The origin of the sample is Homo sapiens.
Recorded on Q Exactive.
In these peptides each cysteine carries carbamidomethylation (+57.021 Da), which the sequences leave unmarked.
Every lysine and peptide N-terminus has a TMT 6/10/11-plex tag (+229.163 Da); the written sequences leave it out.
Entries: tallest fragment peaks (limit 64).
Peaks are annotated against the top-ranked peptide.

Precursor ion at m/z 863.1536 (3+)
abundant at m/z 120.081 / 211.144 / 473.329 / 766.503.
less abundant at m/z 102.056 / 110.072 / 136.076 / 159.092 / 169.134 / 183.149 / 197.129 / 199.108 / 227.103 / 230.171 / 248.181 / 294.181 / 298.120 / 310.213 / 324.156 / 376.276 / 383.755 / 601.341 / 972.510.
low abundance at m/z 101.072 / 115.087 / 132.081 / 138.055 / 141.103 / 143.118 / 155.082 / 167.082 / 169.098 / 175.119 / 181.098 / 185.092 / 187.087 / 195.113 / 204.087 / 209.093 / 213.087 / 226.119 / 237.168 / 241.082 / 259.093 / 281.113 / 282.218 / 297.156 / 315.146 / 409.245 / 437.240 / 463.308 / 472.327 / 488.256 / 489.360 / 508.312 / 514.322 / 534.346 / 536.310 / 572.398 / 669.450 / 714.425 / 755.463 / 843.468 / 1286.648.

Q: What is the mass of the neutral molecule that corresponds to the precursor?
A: The calculation (m/z − 1.00728) × 3 returns 2586.439 Da.

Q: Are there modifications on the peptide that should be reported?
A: No modification to report.

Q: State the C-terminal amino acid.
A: Lysine, K.

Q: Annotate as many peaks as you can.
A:
y2 473.329
y5 766.503
y1 376.276
imm(W) 159.092
tag ion 230.171
y5++ 383.755
int. PLV 310.213
int. PEP 324.156
int. VPP 294.181
b6 972.510
b3 601.341
imm(E) 102.056
b4 714.425
y4 669.450
b5 843.468
int. PEPL 437.240
y3 572.398
imm(Q) 101.072
b2 488.256
y2++ 237.168
b8 1286.648
int. PEPLV 536.310

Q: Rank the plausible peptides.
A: EELIEEWQPEPLVPPVPK (confidence 99%)

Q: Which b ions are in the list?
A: b2, b3, b4, b5, b6 and b8.

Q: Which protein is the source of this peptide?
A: Serine palmitoyltransferase 1 (SPTLC1, O15269), residues 58 to 75.